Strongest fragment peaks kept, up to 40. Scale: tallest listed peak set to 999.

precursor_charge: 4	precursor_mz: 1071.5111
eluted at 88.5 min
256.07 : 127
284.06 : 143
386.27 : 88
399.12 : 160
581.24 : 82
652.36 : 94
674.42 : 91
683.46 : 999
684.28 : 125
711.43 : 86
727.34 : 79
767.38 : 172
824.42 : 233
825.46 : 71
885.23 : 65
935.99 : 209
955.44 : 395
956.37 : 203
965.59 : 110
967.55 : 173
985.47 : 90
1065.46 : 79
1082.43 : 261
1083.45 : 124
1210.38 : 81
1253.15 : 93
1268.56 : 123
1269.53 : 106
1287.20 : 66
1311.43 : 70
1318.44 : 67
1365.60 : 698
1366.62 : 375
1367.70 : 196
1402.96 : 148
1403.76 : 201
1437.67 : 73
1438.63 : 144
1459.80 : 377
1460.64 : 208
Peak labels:
ion	m/z
y4²⁺	256.07
y5 +A	581.24
y6 +A	652.36
y7 +D	767.38
y9 +SI	967.55
y10 +D	1082.43
y11 +W	1268.56
y12 +P	1365.60
y12²⁺	683.46
b4	386.27
b7 +PDI	711.43
b8 +I	824.42
b9 +M	955.44
b14²⁺	727.34
b26²⁺	1402.96
b26³⁺	935.99
b27²⁺ +L	1459.80
y10-NH3	1065.46
b8 isotope	825.46
b9 isotope	956.37
y10 isotope	1083.45
y11 isotope	1269.53
y12 isotope	1366.62
Proposed peptide: KGVTPDIIMPTGNEETETGEKFEDN(deam)ALPWDSIDAATYVK
Confidence: possible
Not ruled out: KGVTPDIIMPTGN(deam)EETETGEKFEDNALPWDSIDAATYVK, unlikely
These differ only in where the modification sits.
Observed mass: 4282.015 Da

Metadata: The protein sample was treated with trypsin for digestion. For these measurements the instrument was Orbitrap Fusion and fragmentation was done by HCD. Low-resolution MS/MS; allow 0.5 m/z on fragment masses.